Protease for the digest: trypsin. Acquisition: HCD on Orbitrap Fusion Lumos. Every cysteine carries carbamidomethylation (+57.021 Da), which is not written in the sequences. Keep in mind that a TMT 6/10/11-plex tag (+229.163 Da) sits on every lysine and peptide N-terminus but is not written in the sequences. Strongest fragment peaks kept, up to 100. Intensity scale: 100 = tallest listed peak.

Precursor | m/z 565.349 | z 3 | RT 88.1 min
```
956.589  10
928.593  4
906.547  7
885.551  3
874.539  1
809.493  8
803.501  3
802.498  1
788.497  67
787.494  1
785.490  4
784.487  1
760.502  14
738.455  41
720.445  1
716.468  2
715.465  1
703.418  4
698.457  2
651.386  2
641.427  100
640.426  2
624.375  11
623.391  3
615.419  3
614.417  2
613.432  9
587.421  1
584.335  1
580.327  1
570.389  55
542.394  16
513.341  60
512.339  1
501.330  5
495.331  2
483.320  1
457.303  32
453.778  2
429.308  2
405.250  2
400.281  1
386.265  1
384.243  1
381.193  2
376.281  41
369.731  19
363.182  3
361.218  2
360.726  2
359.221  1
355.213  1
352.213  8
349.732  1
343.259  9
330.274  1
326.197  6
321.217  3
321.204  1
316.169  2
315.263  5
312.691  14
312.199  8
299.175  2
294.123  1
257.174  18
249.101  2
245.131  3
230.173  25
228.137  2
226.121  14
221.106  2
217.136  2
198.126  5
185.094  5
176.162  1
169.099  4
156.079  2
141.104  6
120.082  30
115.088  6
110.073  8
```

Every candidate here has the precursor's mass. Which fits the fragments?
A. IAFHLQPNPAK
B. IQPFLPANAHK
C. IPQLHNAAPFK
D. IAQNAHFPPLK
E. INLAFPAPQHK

E: INLAFPAPQHK. Per candidate, the matched b and y ions number 2 for A, 4 for B, 2 for C, 2 for D and 17 for E.

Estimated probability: 99%
Ions assigned:
imm. H 110.073
imm. F 120.082
internal PA-CO 141.104
internal PA 169.099
internal PQ-CO 198.126
internal FP-CO 217.136
internal PQ 226.121
internal NL 228.137
whole tag 230.173
internal FP 245.131
y_2 2+ 257.174
internal NLA 299.175
y_3-NH3 2+ 312.691
a_1 315.263
internal AFP 316.169
y_3 2+ 321.204
b_1 343.259
y_4-NH3 2+ 361.218
internal PQH 363.182
y_4 2+ 369.731
y_1 376.281
y_5 2+ 405.250
a_2 429.308
y_6 2+ 453.778
b_2 457.303
y_2-H2O 495.331
y_2 513.341
a_3 542.394
b_3 570.389
a_4 613.432
y_3-H2O 623.391
y_3-NH3 624.375
b_4 641.427
y_4-H2O 720.445
y_4 738.455
a_5 760.502
b_5 788.497
y_5 809.493
b_6 885.551
y_6 906.547
a_7 928.593
b_7 956.589